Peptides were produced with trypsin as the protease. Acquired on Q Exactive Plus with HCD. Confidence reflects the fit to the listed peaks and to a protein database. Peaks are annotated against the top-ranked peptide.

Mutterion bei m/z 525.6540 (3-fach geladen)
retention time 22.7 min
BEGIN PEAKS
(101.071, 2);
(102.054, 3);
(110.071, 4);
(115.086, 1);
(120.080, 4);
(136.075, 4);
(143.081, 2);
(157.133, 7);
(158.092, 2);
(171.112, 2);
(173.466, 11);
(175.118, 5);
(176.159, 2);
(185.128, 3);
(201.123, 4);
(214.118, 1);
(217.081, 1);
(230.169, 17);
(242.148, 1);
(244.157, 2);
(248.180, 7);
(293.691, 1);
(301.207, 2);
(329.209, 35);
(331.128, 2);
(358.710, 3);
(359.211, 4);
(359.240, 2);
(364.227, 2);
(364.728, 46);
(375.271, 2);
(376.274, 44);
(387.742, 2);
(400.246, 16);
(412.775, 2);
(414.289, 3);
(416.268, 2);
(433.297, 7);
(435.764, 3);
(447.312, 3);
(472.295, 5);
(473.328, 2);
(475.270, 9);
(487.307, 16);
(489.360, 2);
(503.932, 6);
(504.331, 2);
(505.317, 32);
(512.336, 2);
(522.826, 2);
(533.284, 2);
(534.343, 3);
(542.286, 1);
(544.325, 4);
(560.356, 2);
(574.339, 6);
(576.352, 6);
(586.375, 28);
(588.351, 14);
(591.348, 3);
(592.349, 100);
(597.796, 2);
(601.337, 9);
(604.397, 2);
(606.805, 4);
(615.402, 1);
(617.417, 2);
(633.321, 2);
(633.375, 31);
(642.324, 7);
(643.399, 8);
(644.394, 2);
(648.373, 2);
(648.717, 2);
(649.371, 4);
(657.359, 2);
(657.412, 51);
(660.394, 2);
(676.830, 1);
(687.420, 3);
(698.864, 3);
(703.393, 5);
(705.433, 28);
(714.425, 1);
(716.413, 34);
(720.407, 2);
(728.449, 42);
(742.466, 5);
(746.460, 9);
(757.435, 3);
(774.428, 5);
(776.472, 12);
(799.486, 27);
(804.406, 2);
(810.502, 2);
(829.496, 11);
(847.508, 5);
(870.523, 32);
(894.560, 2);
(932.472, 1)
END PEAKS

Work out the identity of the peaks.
{"376.274": "y1+ +K(+229.16)", "505.317": "y2+ +E", "592.349": "y3+ +S", "705.433": "y4+ +I", "776.472": "y5+ +A", "847.508": "y6+ +A", "416.268": "b2+ +(+229.16)-SV", "487.307": "b3+ +A", "586.375": "b4+ +V", "657.412": "b5+ +A", "728.449": "b6+ +A", "799.486": "b7+ +A", "870.523": "b8+ +A", "244.157": "y2-H2O++", "574.339": "y3-H2O+", "687.420": "y4-H2O+", "829.496": "y6-H2O+", "115.086": "internal AA-CO", "143.081": "internal AA", "157.133": "internal AI-CO", "171.112": "internal VA", "185.128": "internal AI", "201.123": "internal IS", "214.118": "internal AAA", "217.081": "internal SE", "242.148": "internal AVA", "102.054": "immonium E", "230.169": "cleaved tag"}

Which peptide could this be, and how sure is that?
  (+229.16)-SVAVAAAAISEK(+229.16) - very strong

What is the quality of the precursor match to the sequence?
We calculate m/z 525.6554, so the error is -2.7 ppm.

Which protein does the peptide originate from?
Ubiquinol-cytochrome c chaperone domain-containing protein (CTHT_0025120, G0S5Q7, Chaetomium thermophilum), residues 318 to 329.